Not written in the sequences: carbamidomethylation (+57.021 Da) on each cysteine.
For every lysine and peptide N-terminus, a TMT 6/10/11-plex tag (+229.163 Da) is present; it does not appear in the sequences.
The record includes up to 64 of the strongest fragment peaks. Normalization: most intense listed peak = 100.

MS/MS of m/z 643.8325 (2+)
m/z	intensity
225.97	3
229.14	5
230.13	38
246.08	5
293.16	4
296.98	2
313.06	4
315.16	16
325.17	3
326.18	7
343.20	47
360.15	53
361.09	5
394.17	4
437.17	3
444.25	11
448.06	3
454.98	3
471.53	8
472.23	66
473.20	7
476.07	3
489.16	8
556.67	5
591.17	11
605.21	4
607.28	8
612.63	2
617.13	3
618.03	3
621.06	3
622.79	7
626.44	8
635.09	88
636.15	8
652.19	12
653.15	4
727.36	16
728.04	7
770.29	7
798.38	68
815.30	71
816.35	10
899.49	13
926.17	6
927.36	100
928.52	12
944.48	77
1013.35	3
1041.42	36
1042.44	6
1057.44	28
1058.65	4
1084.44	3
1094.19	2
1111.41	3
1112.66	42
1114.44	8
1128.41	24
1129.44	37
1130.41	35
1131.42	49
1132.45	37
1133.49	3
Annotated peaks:
m/z 246.08: y2
m/z 360.15: y3
m/z 489.16: y4
m/z 652.19: y5
m/z 815.30: y6
m/z 944.48: y7
m/z 343.20: b1
m/z 472.23: b2
m/z 798.38: b4
m/z 927.36: b5
m/z 1041.42: b6
m/z 229.14: y2-NH3
m/z 315.16: a1
m/z 444.25: a2
m/z 607.28: a3
m/z 899.49: a5
m/z 635.09: precursor-H2O^2+
m/z 361.09: y3 M+1
m/z 473.20: b2 M+1
m/z 653.15: y5 M+1
m/z 816.35: y6 M+1
m/z 928.52: b5 M+1
m/z 1042.44: b6 M+1
Proposed peptide: LEYYENAR
P(correct): 99%
Modified residues: only the fixed ones
Calculated mass: 1285.6506 Da
Matched intensity: 62%
Bond coverage: 6 of 7
Neutral mass: 1285.650 Da
Residues whose order the peaks leave open: A7-R8

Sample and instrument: Species of origin: Homo sapiens. Doxycycline-induced AT1R-APEX cells, biotin-phenol/H2O2 labeling, TCA precipitation, streptavidin enrichment, LysC/trypsin on-bead digestion, SL-TMT labeling and pooling, Sep-Pak C18; Orbitrap Fusion / Fusion Lumos LC-MS/MS. The sample: material: cells (streptavidin-enriched proximity-labeled proteins); genotype: doxycycline-inducible AT1R-APEX overexpression; extract: biotin-streptavidin enrichment; method: TMT multiplexed labeling, Orbitrap. Digestion: trypsin. Fragmentation method: CID. MS2 resolution: low (0.5 m/z tolerance).